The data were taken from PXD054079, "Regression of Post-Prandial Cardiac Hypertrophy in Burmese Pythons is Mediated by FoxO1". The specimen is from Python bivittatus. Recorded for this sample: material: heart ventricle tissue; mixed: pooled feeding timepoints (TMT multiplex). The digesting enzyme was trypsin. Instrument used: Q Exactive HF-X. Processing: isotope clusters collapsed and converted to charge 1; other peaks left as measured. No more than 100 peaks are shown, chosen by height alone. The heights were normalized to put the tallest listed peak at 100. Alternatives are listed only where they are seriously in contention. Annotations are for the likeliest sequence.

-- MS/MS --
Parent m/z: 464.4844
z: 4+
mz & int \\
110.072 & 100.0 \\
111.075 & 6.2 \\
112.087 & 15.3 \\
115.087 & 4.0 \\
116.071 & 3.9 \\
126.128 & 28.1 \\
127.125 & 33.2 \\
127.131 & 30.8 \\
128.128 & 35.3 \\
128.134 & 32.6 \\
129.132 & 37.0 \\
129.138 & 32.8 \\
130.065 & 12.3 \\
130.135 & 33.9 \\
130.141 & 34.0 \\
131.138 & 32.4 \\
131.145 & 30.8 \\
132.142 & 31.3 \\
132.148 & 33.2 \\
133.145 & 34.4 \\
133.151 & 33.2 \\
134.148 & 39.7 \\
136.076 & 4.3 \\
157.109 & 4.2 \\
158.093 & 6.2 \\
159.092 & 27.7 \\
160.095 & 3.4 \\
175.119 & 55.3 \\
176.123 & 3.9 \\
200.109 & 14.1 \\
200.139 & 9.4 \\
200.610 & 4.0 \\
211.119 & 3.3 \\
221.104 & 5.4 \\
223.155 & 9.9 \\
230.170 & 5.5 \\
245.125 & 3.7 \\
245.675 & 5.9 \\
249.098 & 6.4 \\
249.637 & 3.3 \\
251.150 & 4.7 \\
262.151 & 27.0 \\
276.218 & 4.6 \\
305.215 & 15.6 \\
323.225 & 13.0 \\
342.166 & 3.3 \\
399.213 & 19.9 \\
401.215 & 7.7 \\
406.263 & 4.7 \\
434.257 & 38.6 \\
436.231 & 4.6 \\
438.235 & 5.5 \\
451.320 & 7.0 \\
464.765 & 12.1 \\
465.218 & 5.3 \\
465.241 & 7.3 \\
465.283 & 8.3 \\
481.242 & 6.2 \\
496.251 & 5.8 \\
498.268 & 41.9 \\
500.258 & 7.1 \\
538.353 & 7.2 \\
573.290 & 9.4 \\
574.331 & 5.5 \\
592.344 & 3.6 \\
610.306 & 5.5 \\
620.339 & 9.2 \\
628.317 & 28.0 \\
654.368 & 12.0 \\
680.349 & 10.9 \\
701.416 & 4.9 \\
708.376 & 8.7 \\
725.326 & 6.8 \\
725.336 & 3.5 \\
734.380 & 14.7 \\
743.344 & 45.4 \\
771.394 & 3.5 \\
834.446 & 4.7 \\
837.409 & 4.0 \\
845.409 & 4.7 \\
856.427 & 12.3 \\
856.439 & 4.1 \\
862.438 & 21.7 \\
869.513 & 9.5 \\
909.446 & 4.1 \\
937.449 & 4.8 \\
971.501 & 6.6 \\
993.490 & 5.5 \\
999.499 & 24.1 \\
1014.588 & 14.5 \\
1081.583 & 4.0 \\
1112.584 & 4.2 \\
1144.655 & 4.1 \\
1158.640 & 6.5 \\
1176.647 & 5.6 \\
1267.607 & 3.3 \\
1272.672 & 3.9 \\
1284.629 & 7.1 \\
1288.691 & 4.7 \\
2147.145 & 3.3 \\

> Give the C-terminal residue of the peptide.
It is arginine (R).

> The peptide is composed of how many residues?
Residue count: 13.

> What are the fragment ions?
175.12 y1, 262.15 y2, 399.21 y3, 200.11 y3^2+, 500.26 y4, 628.32 y6, 743.34 y7, 856.43 y8, 993.49 y9, 434.26 b1, 620.34 b2, 734.38 b3, 862.44 b4, 999.50 b5, 1112.58 b6, 1284.63 b8, 157.11 y1-H2O, 158.09 y1-NH3, 245.13 y2-NH3, 610.31 y6-H2O, 725.34 y7-H2O, 845.41 b4-NH3, 1267.61 b8-NH3, 406.26 a1, 592.34 a2, 834.45 a4, 971.50 a5, 223.16 HI-CO internal, 251.15 HI internal, 110.07 imm H, 112.09 imm R-NH3, 159.09 imm W, 305.22 cleaved tag, 126.13 tag reporter, 127.13 tag reporter, 127.13 tag reporter, 128.13 tag reporter, 128.13 tag reporter, 129.13 tag reporter, 129.14 tag reporter, 130.14 tag reporter, 130.14 tag reporter, 131.14 tag reporter, 131.15 tag reporter, 132.14 tag reporter, 132.15 tag reporter, 133.15 tag reporter, 133.15 tag reporter, 134.15 tag reporter, 111.08 imm H isotope, 160.10 imm W isotope, 176.12 y1 isotope, 200.61 y3^2+ isotope

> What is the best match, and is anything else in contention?
[+304.2071]-EWNQHIN[+0.9840]GATHSR
Confidence: 99%
Other candidates: none in contention

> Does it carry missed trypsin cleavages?
None present.

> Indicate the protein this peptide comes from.
Matrin-3 (MATR3, A0A9F2QXG2), residues 300 to 312.

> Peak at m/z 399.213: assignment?
Ion: y3. m/z: 399.213. Corresponds to the last 3 residues (HSR), charge 1+.

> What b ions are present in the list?
b1, b2, b3, b4, b5, b6 and b8.